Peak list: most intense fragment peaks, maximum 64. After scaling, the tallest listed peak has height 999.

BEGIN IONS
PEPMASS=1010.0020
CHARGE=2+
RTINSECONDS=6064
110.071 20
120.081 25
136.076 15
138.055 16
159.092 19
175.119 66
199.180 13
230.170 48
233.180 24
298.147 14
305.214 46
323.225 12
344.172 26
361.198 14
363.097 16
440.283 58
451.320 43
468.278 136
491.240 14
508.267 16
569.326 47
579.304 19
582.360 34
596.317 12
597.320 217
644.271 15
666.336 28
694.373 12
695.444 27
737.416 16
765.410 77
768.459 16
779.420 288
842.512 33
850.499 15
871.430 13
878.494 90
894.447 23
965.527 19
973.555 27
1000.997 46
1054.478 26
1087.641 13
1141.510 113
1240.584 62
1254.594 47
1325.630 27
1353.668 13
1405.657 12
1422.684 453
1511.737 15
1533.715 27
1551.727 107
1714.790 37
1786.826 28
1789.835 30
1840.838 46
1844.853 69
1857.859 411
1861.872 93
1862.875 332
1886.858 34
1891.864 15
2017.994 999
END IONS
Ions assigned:
175.12: y_1 +R
361.20: y_2 +W
508.27: y_3 +F
579.30: y_4 +A
666.34: y_5 +S
779.42: y_6 +L
894.45: y_7 +D
1054.48: y_8 +C[Carbamidomethyl]
1141.51: y_9 +S
1254.59: y_10 +I
1325.63: y_11 +A
1422.68: y_12 +P
1551.73: y_13 +E
468.28: b_1 +[TMTpro]-Y
597.32: b_2 +E
694.37: b_3 +P
765.41: b_4 +A
878.49: b_5 +I
965.53: b_6 +S
1240.58: b_8 +C[Carbamidomethyl]D
1353.67: b_9 +L
1511.74: b_11 +SA
344.17: y_2-NH3
491.24: y_3-NH3
1405.66: y_12-NH3
1533.72: y_13-H2O
440.28: a_1
569.33: a_2
737.42: a_4
850.50: a_5
1001.00: precursor-H2O++
363.10: internal-SC[Carbamidomethyl]D
644.27: internal-PAISC[Carbamidomethyl]D
120.08: imm F
136.08: imm Y
159.09: imm W
305.21: cleaved tag
Leading candidate: [TMTpro]-YEPAISC[Carbamidomethyl]DLSAFWR (very strong)
Modified residues: a TMTpro tag on the N-terminus and carbamidomethylation on C7
Chemical formula: C86[13C]7H136N20[15N]2O26S
Theoretical neutral mass: 2017.9892 Da
Share of listed intensity explained: 48%
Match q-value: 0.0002
Species: Rattus norvegicus
Measured neutral mass: 2017.989 Da
Stretches of unproven order: none

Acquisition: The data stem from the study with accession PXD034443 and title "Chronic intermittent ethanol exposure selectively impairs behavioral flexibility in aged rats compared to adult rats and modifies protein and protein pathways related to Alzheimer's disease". Sample organism: Rattus norvegicus. Conditions of this sample: material: hippocampus; time: young adult (8 weeks old at start); tmt mix: ethanol gavage and water gavage rats; fraction: 5. Enzyme used for proteolysis: trypsin. For these measurements the instrument was Q Exactive HF.